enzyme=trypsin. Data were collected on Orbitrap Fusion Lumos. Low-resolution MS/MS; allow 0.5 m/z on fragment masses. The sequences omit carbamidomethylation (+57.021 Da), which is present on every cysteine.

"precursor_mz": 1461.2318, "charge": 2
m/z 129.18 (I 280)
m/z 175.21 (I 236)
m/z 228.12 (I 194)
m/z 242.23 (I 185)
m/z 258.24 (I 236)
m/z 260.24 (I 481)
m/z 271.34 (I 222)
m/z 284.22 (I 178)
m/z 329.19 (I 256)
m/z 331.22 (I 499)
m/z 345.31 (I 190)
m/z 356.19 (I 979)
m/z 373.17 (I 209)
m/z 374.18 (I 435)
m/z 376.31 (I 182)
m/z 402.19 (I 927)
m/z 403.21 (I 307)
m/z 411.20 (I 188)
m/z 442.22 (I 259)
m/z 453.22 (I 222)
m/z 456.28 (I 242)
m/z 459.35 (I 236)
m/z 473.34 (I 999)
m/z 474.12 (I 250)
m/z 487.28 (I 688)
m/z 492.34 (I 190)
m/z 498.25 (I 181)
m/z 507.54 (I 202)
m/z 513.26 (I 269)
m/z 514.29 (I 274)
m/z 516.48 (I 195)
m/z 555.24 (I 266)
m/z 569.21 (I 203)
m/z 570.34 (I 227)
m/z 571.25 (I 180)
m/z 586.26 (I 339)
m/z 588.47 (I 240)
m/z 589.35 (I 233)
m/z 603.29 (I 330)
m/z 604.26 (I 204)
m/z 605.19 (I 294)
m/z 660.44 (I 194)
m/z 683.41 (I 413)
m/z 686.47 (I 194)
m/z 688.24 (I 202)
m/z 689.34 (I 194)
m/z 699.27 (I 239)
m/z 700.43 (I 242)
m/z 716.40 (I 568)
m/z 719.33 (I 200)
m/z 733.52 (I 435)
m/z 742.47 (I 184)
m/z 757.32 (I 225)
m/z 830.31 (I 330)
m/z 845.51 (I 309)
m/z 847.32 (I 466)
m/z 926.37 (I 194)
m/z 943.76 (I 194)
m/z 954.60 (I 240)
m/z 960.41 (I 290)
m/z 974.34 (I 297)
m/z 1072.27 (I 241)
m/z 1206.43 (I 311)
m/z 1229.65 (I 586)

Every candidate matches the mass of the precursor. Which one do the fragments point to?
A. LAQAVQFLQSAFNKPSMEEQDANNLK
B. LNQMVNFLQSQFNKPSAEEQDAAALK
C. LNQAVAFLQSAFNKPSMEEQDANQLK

B, sequence LNQMVNFLQSQFNKPSAEEQDAAALK.

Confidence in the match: 99%
Marked peaks:
129.18,y1-H2O
228.12,b2
242.23,y2-H2O
260.24,y2
331.22,y3
356.19,b3
402.19,y4
403.21,y4 13C
456.28,y5-NH3
473.34,y5
487.28,b4
569.21,b5-NH3
570.34,y6-H2O
586.26,b5
588.47,y6
683.41,b6-NH3
700.43,b6
716.40,y7
830.31,b7-NH3
845.51,y8
847.32,b7
960.41,b8
974.34,y9
1229.65,y12